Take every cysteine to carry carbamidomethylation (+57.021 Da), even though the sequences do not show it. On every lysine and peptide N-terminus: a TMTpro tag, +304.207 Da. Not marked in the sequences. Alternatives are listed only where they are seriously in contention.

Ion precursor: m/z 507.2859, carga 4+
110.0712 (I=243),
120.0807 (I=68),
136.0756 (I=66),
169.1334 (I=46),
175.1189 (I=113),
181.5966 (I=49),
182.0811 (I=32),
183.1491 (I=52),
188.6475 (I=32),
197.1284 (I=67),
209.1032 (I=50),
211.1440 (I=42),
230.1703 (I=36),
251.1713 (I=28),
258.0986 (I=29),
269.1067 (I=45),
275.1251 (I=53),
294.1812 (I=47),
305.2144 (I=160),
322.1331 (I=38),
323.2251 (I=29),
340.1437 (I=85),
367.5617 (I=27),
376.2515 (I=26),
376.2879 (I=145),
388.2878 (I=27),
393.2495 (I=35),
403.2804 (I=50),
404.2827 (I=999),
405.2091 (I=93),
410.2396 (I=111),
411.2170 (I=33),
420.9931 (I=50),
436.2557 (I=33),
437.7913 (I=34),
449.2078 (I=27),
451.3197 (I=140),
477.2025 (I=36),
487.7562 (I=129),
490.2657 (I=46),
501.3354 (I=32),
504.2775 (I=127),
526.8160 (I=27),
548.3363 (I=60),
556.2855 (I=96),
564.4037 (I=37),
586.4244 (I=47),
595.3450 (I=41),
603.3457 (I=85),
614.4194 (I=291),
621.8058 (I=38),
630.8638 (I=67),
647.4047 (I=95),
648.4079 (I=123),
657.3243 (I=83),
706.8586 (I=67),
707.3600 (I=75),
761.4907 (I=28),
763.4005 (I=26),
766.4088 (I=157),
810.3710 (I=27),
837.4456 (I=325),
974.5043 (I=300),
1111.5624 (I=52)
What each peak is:
mz,ion
175.1189,y1+ +R
405.2091,y3+ +TE
504.2775,y4+ +V
603.3457,y5+ +V
766.4088,y6+ +Y
837.4456,y7+ +A
974.5043,y8+ +H
487.7562,y8++
1111.5624,y9+ +H
556.2855,y9++
621.8058,y10++ +M
657.3243,y11++ +A
706.8586,y12++ +V
763.4005,y13++ +L
404.2827,b1+ +V
501.3354,b2+ +P
614.4194,b3+ +L
526.8160,b7++
595.3450,b8++ +H
630.8638,b9++ +A
376.2879,a1+
586.4244,a3+
183.1491,internal-PL-CO
209.1032,internal-HA
211.1440,internal-PL
269.1067,internal-MH
275.1251,internal-HH
340.1437,internal-AMH
477.2025,internal-AMHH
110.0712,imm(H)
136.0756,imm(Y)
305.2144,cleaved tag
707.3600,y12++ isotope
Best match: VPLVAMHHAYVVTER
Match confidence: 99%
Theoretical neutral mass: 2025.1154 Da
Error: -0.5 ppm
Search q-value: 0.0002
Protein: Sarcosine dehydrogenase, mitochondrial (Sardh, Q99LB7)
Protein positions: 287-301
Species: Mus musculus

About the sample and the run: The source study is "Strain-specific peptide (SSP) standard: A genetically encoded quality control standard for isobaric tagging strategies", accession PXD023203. Sample organism: Mus musculus. Experimental condition: material: liver; mixed channels: liver from 8 mouse strains (129S1/SvImJ, A/J, C57BL/6J, CAST/EiJ, NOD/ShiLtJ, NZO/HlLtJ, PWK/PhJ, WSB/EiJ). Proteins were proteolysed with trypsin. Fragment spectra were generated by HCD and measured on Orbitrap Eclipse.